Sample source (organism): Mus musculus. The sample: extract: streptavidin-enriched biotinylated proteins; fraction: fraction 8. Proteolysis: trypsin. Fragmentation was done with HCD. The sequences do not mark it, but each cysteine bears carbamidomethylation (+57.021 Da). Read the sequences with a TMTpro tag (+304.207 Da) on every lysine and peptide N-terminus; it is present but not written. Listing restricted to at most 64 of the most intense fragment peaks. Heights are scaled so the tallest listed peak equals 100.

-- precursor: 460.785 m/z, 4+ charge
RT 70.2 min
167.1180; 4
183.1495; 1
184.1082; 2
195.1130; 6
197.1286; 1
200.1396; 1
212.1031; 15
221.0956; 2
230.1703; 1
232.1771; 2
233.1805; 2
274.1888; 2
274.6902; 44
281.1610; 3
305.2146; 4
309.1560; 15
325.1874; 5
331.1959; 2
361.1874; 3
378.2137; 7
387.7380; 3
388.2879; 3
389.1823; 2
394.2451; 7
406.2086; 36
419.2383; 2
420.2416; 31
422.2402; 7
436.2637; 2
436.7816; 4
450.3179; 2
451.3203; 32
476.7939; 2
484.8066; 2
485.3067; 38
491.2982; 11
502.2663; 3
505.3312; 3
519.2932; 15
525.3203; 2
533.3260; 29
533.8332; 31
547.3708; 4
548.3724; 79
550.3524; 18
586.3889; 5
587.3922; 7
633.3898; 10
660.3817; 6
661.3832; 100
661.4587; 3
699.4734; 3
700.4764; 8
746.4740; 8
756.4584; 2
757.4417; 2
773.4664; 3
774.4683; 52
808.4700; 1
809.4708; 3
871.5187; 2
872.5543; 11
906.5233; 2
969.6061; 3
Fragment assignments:
- 451.3203: y_1
- 548.3724: y_2
- 274.6902: y_2^2
- 661.4587: y_3
- 872.5543: y_5
- 436.7816: y_5^2
- 969.6061: y_6
- 485.3067: y_6^2
- 533.8332: y_7^2
- 420.2416: b_1
- 533.3260: b_2
- 661.3832: b_3
- 774.4683: b_4
- 871.5187: b_5
- 476.7939: y_6-NH3^2
- 525.3203: y_7-NH3^2
- 756.4584: b_4-H2O
- 757.4417: b_4-NH3
- 505.3312: a_2
- 633.3898: a_3
- 746.4740: a_4
- 167.1180: int PP-CO
- 184.1082: int PN-CO
- 195.1130: int PP
- 212.1031: int PN
- 309.1560: int PPN
- 325.1874: int PNL
- 406.2086: int PPPN
- 422.2402: int PPNL
- 519.2932: int PPPNL
- 305.2146: tag ion
Proposed sequence: DLQIPPPNLPK [near certain, 99%]
Molecular formula: C73[13C]14H144N16[15N]4O22
Share of listed intensity explained: 83%
Precursor neutral mass: 1839.111 Da